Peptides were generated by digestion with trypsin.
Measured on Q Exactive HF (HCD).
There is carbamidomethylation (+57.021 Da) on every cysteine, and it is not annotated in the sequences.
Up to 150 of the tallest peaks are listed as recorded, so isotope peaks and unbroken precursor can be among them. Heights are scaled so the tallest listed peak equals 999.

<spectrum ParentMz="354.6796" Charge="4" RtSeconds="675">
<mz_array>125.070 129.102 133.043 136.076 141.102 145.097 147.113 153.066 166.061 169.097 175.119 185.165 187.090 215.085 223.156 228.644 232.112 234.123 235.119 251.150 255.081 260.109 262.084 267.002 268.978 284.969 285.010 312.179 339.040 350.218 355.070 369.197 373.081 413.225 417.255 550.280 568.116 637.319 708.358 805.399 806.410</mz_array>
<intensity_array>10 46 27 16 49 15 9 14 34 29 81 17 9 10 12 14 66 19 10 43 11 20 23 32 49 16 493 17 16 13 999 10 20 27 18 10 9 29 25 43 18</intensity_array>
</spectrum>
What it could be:
  TCVLHPASHTHR, almost certain, 99%
Modifications: only the fixed ones
Calculated mass: 1414.6888 Da
Bond coverage: 8 of 11
Peak annotations: imm(C(cam)) = 133.043 | y1+ = 175.119 | b2+ = 262.084 | y2+ = 312.179 | y3+ = 413.225 | y4+ = 550.280 | y5+ = 637.319 | b6+ = 708.358 | y7+ = 805.399